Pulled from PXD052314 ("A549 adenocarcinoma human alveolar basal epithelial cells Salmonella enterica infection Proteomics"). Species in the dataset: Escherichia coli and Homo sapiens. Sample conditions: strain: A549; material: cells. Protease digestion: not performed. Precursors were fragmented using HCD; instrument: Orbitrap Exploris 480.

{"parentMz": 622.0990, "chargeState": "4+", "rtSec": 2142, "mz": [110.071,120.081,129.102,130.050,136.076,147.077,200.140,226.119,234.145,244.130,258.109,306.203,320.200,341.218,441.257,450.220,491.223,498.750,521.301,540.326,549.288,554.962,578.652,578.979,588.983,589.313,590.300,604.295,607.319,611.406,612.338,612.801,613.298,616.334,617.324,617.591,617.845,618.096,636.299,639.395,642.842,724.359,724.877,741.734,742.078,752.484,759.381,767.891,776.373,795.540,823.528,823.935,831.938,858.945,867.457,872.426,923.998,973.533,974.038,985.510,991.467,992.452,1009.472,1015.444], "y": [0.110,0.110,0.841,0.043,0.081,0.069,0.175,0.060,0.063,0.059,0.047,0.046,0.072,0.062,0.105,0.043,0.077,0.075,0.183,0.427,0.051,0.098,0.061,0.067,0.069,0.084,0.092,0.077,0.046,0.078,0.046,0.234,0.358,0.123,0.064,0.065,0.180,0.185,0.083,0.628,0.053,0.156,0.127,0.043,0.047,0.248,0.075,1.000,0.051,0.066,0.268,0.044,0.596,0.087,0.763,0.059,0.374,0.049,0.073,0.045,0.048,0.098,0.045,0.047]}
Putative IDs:
- QRGVVVLAKSYNEQRIRQNVQ, 99%
PTMs: none; Theoretical neutral mass: 2484.3673 Da; Error: -0.2 ppm; Residues whose order the peaks leave open: Q1-V4, S10-Y11, N12-E13, Q14-V20
Peak annotations: {"y1-NH3": 130.050, "imm(Y)": 136.076, "y1": 147.077, "internal-AK": 200.140, "internal-EQ": 258.109, "b6²⁺": 320.200, "b4": 441.257, "y8²⁺": 521.301, "b5": 540.326, "y13³⁺": 554.962, "y15³⁺": 616.334, "precursor-H2O⁴⁺": 617.591, "precursor-NH3⁴⁺": 617.845, "precursor-NH3⁴⁺+i": 618.096, "b6": 639.395, "y10²⁺": 642.842, "b7": 752.484, "y12-NH3²⁺": 759.381, "y12²⁺": 767.891, "y13²⁺": 831.938, "y14-NH3²⁺": 858.945, "y14²⁺": 867.457, "y15²⁺": 923.998, "y16²⁺": 973.533, "y16²⁺+i": 974.038}